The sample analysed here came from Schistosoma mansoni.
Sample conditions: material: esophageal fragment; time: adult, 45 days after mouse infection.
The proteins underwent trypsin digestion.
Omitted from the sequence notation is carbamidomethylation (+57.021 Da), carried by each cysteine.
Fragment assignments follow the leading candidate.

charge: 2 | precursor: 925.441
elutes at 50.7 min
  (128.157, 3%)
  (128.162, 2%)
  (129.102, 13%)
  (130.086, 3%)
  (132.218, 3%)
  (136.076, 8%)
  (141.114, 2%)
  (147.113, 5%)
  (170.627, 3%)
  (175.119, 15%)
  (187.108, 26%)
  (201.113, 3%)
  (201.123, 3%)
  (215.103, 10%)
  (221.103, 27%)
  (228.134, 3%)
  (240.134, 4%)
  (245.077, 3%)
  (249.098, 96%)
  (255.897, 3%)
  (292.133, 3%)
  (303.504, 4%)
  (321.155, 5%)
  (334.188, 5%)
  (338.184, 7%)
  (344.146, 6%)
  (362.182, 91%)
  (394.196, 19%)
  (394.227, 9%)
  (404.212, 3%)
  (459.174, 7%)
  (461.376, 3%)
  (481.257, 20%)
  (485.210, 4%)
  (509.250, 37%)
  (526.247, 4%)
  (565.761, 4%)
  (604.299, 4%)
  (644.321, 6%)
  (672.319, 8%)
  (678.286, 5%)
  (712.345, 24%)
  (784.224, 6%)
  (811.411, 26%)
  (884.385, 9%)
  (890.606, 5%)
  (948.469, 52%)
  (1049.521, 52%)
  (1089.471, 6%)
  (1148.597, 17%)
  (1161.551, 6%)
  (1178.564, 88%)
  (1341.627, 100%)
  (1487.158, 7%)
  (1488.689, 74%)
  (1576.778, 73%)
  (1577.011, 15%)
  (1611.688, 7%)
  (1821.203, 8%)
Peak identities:
mz,ion
175.119,y(1)+
338.184,y(2)+
712.345,y(5)+
811.411,y(6)+
948.469,y(7)+
1049.521,y(8)+
1178.564,y(9)+
1341.627,y(10)+
1488.689,y(11)+
249.098,b(2)+
362.182,b(3)+
509.250,b(4)+
672.319,b(5)+
321.155,y(2)-NH3+
221.103,a(2)+
334.188,a(3)+
481.257,a(4)+
644.321,a(5)+
136.076,Imm-Y
Proposed sequence: [-17.0265]-QHLFYETHVCTIYR
Estimated confidence: 0.99
Intensity explained: 70%
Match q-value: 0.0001
Species: Schistosoma mansoni
Measured neutral mass: 1848.867 Da
Residues the ladder does not order: Q1-H2, C10-I12
Further peaks fit a co-eluting peptide: DVEDLESSLQKAEQEK [z=2] - y(1)+ 147.113, b(2)+ 215.103, b(3)+ 344.146, y(3)+ 404.212, b(4)+ 459.174, y(5)+ 604.299